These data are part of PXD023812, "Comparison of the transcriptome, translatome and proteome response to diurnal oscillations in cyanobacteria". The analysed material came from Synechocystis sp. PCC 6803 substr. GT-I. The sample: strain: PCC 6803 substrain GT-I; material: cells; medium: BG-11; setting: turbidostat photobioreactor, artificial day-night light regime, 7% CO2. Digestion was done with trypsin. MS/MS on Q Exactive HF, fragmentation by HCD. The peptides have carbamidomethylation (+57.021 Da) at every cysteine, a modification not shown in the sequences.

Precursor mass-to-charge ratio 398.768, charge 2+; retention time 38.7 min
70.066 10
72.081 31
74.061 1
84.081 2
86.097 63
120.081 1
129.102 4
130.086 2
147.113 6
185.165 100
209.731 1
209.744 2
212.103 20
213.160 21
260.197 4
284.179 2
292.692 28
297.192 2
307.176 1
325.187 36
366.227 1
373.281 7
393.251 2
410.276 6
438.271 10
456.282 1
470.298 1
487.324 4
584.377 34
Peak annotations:
ion	m/z
y1 +K	147.113
y2 +L	260.197
y3 +L	373.281
y4 +N	487.324
y5 +P	584.377
y5++	292.692
b2 +LV	213.160
y1-H2O	129.102
y1-NH3	130.086
y4-NH3	470.298
y5-NH3++	284.179
a2	185.165
int(PN)	212.103
int(PNL)	325.187
int(PNLL)	438.271
imm P	70.066
imm V	72.081
imm K-NH3	84.081
imm L/I	86.097
Top hit: LVPNLLK [confident]
Formula: C38H69N9O9
Calculated mass: 795.5218 Da
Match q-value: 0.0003
Measured neutral mass: 795.521 Da
Order taken from the database: L1-V2